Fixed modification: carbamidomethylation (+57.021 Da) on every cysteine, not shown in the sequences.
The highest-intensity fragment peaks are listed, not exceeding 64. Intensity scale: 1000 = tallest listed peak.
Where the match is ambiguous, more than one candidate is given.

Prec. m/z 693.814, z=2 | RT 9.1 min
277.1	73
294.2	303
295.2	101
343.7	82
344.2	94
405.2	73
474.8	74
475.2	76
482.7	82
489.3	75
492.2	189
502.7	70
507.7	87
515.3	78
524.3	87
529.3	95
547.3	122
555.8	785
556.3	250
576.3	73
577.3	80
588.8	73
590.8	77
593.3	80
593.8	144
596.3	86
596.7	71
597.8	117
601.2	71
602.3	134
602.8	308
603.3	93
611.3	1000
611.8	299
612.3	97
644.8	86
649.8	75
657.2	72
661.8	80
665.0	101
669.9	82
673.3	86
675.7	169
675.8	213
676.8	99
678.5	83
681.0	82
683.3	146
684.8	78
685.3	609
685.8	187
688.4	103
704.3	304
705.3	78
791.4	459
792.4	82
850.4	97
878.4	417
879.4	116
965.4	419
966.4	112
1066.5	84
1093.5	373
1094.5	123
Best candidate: STGRSSQSSSQQF
P(correct): 0.99
Other possibilities: nothing close
Mods: none
Share of listed intensity explained: 46%
Backbone bonds with an ion: 8 of 12
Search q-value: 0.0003
Source protein: Probable ATP-dependent RNA helicase DDX17 (DDX17, Q92841)
Location: 667-679
Measured neutral mass: 1385.613 Da
Annotation: 294.2 -> y2 +QF, 596.3 -> y5 +SSQ, 683.3 -> y6 +S, 489.3 -> b5, 576.3 -> b6 +S, 704.3 -> b7 +Q, 791.4 -> b8 +S, 878.4 -> b9 +S, 965.4 -> b10 +S, 1093.5 -> b11 +Q, 547.3 -> b11^2+, 611.3 -> b12^2+ +Q, 277.1 -> y2-NH3, 405.2 -> y3-NH3, 492.2 -> y4-NH3, 590.8 -> y11-H2O^2+, 850.4 -> a9, 684.8 -> parent-H2O^2+, 705.3 -> b7 13C, 792.4 -> b8 13C, 879.4 -> b9 13C, 966.4 -> b10 13C, 1094.5 -> b11 13C

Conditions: The material is from Homo sapiens. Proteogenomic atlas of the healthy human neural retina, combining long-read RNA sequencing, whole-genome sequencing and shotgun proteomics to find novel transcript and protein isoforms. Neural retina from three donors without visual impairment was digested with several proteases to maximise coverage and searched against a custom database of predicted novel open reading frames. Sample details: material: neural retina; clinical group: healthy (no visual impairment). Digestion: chymotrypsin. Analysis was carried out on timsTOF Pro 2. Fragment masses are of low resolution, good to about 0.5 m/z.